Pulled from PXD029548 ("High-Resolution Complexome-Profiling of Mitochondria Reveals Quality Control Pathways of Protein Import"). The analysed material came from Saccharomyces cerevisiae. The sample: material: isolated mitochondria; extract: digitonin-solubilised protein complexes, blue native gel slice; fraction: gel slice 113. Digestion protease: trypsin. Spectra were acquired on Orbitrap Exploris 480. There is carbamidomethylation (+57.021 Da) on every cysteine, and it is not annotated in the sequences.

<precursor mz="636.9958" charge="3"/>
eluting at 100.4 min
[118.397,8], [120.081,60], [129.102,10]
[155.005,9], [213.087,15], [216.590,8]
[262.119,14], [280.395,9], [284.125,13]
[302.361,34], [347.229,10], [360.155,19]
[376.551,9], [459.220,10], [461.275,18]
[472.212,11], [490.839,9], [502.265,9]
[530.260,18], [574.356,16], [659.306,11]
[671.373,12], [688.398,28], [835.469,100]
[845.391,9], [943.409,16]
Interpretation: APDFVESNTIFNLNTVK (confidence 99%)
Modified residues: none | Theoretical neutral mass: 1907.9629 Da | Precursor mass error: +1.4 ppm | Bond coverage: 8 of 16 | From protein: Cytochrome c oxidase subunit 1 (COX1, P00401) | Taxon: Saccharomyces cerevisiae | Neutral mass: 1907.966 Da | Stretches of unproven order: A1-D3, F4-V5, S7-I10, T15-K17
Annotation:
[118.397,8] (?), [120.081,60] (imm F), [129.102,10] (y1-H2O)
[155.005,9] (?), [213.087,15] (internal PD), [216.590,8] (?)
[262.119,14] (internal FN), [280.395,9] (?), [284.125,13] (b3)
[302.361,34] (?), [347.229,10] (y3), [360.155,19] (internal PDF)
[376.551,9] (?), [459.220,10] (?), [461.275,18] (y4)
[472.212,11] (?), [490.839,9] (?), [502.265,9] (a5)
[530.260,18] (b5), [574.356,16] (y5), [659.306,11] (b6)
[671.373,12] (y6-NH3), [688.398,28] (y6), [835.469,100] (y7)
[845.391,9] (?), [943.409,16] (b9-H2O)